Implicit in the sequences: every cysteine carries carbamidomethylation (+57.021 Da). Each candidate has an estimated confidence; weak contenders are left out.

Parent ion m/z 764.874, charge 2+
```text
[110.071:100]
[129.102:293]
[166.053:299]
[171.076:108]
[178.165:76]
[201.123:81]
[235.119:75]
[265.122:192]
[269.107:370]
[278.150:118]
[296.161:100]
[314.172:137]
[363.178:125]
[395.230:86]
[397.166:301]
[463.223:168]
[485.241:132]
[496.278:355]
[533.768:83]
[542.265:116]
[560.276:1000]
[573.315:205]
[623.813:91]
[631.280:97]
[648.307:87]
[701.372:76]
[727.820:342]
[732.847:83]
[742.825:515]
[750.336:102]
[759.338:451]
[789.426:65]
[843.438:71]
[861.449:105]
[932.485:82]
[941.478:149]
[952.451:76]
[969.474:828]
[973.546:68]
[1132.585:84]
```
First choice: MHQPHQPLPPTVM[Oxidation], 0.99
Mods: oxidation on M13
Matched intensity: 72%
Cleavages seen: 8 of 12
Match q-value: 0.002
Species: Bos taurus
Annotation: 110.071 [immonium H]; 166.053 [y(1)]; 201.123 [y(2)-CH4SO]; 235.119 [internal PH]; 265.122 [y(2)]; 269.107 [b(2)]; 278.150 [internal PPT-H2O]; 296.161 [internal PPT]; 363.178 [internal HQP]; 395.230 [internal PPTV]; 397.166 [b(3)]; 463.223 [y(4)]; 485.241 [b(8)++]; 496.278 [y(5)-CH4SO]; 533.768 [b(9)++]; 542.265 [y(5)-H2O]; 560.276 [y(5)]; 573.315 [internal PHQPL]; 623.813 [b(11)-H2O++]; 631.280 [b(5)]; 759.338 [b(6)]; 941.478 [a(8)]; 952.451 [b(8)-NH3]; 969.474 [b(8)]; 1132.585 [y(10)]

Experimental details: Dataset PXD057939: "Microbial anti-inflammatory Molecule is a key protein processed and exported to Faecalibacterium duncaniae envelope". Sample origin: Faecalibacterium duncaniae. Sample preparation did not include digestion with a protease. Note that the data were acquired on Orbitrap Fusion Lumos with HCD fragmentation.